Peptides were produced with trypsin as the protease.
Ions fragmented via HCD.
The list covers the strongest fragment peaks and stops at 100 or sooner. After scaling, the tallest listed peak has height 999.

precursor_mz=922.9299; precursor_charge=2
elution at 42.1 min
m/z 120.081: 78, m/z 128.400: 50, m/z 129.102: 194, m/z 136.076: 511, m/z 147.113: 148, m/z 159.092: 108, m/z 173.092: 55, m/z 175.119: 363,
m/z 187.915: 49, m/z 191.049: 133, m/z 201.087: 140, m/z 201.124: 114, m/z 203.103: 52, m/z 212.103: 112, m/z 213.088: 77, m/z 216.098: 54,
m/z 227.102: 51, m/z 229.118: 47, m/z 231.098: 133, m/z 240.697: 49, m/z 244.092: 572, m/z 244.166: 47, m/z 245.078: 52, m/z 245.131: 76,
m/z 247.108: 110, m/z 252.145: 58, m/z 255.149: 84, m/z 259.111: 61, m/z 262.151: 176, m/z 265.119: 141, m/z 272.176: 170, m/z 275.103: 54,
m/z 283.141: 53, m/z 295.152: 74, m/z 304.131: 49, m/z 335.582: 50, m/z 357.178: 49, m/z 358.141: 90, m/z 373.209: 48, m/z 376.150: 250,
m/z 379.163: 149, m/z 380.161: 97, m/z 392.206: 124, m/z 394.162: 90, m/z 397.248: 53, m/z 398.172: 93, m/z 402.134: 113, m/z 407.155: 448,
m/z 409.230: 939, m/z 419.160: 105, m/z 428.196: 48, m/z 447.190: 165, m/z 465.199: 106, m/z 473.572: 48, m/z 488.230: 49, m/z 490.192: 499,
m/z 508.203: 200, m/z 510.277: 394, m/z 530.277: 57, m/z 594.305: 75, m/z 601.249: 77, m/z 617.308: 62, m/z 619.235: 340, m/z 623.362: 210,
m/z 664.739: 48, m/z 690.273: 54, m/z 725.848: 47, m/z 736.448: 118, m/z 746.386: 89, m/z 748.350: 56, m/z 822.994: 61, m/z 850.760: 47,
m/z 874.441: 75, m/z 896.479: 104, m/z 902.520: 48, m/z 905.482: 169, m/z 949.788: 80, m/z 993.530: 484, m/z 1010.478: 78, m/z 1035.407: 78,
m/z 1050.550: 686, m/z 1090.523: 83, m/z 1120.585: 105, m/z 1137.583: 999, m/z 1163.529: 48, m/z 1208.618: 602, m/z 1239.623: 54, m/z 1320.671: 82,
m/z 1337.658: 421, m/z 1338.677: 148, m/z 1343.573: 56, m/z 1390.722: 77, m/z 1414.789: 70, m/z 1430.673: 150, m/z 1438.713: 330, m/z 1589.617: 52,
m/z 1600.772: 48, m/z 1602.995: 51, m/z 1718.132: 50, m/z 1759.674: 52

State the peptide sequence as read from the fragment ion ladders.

The 2+ precursor ion, m/z 922.9299, has neutral mass 1843.845 Da.

y series (read from the C-terminus; start 19.018, water plus a proton):
y1 175.119: +156.101 = R
y3 409.230: +234.111 = maybe A + Y, or F + S, or H + P; order not shown
y4 510.277: +101.047 = T
y5 623.362: +113.085 = L/I
y6 736.448: +113.086 = L/I
y7 896.479: +160.031 = C(+57.02)
y8 993.530: +97.051 = P
y9 1050.550: +57.020 = G
y10 1137.583: +87.033 = S
y11 1208.618: +71.035 = A
y12 1337.658: +129.040 = E
y13 1438.713: +101.055 = T
From: last y ion; to: whole peptide (MH+); difference: 406.14 = residues left unassigned

b fragments, read from the N-terminus, starting with one proton (1.007):
b2 244.092: +243.085 = maybe D + Q, or E + N, or G + W; order not shown
b3 407.155: +163.063 = Y
b4 508.203: +101.048 = T

Sequence with mass gaps: <243.085>YTEASGPC[Carbamidomethyl]LLT<234.111>R. L is written for L/I.

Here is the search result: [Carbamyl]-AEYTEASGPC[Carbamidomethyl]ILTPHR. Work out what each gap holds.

243.085 Da is [Carbamyl]-AE, whose residues add up to 243.086.
234.111 Da is PH, whose residues add up to 234.112.
Whole peptide: calculated 1843.852 Da, measured 1843.845.

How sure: 99%
Interpreted peaks:
- 136.076: imm(Y)
- 173.092: int EA-CO
- 175.119: y1+
- 201.087: int EA
- 203.103: int TE-CO
- 213.088: int TE-H2O
- 216.098: a2+
- 231.098: int TE
- 244.092: b2+
- 247.108: int YT-H2O
- 265.119: int YT
- 295.152: y2-NH3+
- 376.150: int EYT-H2O
- 379.163: a3+
- 392.206: y3-NH3+
- 394.162: int EYT
- 407.155: b3+
- 409.230: y3+
- 428.196: int GPC[Carbamidomethyl]I
- 465.199: int YTEA
- 490.192: b4-H2O+
- 508.203: b4+
- 510.277: y4+
- 619.235: b5-H2O+
- 623.362: y5+
- 690.273: b6-H2O+
- 736.448: y6+
- 896.479: y7+
- 993.530: y8+
- 1050.550: y9+
- 1137.583: y10+
- 1208.618: y11+
- 1337.658: y12+
- 1438.713: y13+